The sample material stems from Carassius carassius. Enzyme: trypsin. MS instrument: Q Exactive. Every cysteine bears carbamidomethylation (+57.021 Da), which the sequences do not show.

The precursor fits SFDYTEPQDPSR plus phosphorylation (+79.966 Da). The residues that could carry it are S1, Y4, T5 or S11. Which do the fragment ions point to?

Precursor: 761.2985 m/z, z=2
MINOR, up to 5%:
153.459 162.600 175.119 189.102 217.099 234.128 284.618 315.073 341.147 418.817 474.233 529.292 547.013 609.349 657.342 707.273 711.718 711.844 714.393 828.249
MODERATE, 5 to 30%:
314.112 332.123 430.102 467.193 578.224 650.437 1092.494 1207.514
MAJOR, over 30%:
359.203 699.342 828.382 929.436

The ions b3 at 430.102, y9 at 1092.494 and y10 at 1207.514 fit S1 and not Y4. The fragment evidence, b3 at 430.102, y8 at 929.436 and y9 at 1092.494, agrees with S1 but not with T5. S1 accounts for y3 at 359.203, y6 at 699.342 and y8 at 929.436, which S11 cannot do. The residue carrying it is S1: S(+79.97)FDYTEPQDPSR.

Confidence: 0.99
Ion assignments: 175.119 = y1, 359.203 = y3, 474.233 = y4, 699.342 = y6, 828.382 = y7, 929.436 = y8, 1092.494 = y9, 1207.514 = y10, 315.073 = b2, 430.102 = b3, 217.099 = b2-H3PO4, 332.123 = b3-H3PO4, 341.147 = int(PQD)